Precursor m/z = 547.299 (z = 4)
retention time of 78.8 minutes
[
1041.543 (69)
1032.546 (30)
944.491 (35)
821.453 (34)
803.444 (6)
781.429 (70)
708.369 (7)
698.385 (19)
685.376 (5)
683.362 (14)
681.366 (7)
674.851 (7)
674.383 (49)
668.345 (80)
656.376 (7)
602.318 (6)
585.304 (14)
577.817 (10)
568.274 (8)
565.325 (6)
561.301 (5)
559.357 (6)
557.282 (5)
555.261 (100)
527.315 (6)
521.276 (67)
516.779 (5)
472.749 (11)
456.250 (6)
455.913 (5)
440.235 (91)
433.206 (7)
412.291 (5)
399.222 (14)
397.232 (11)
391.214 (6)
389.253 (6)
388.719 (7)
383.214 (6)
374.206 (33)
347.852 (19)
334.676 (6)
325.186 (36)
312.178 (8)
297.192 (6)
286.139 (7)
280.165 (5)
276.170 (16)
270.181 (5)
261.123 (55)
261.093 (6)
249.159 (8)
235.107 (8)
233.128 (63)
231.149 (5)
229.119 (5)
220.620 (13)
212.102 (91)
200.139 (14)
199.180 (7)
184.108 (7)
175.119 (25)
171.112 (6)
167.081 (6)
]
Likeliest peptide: FKLGLDFPNLPYLIDGAHR, probability 0.99
Modifications: none | Molecular formula: C104H156N26O26 | Matched intensity: 90% | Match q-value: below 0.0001 | Precursor neutral mass: 2185.167 Da
Marked peaks:
- y1, 175.12
- y2, 312.18
- y3, 383.21
- y4, 440.24
- y4^2, 220.62
- y5, 555.26
- y6, 668.35
- y6^2, 334.68
- y7, 781.43
- y7^2, 391.21
- y8, 944.49
- y8^2, 472.75
- y9, 1041.54
- y9^2, 521.28
- y9^3, 347.85
- y10^2, 577.82
- y12^2, 683.36
- y12^3, 455.91
- b2, 276.17
- b3, 389.25
- b5, 559.36
- b6, 674.38
- b7, 821.45
- b9, 1032.55
- b9^2, 516.78
- y12-NH3^2, 674.85
- b6-H2O, 656.38
- b7-H2O, 803.44
- int(LG), 171.11
- int(PN-CO), 184.11
- int(PN), 212.10
- int(LD), 229.12
- int(PY-CO), 233.13
- int(PY), 261.12
- int(GLD), 286.14
- int(PNL), 325.19
- int(LPY), 374.21
- int(LGLD), 399.22
- int(KLGL), 412.29
- int(GLDF), 433.21
- int(PNLPY), 585.30
- int(PYLID), 602.32
- int(PNLPYL), 698.39
- y12^3 isotope, 456.25

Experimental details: The sample material stems from Bos taurus. Conditions of this sample: strain: German Holstein; material: kidney cortex and medulla; medium: total mixed ration, 15% crude protein. Protein cleavage by trypsin. These spectra were measured on Q Exactive HF.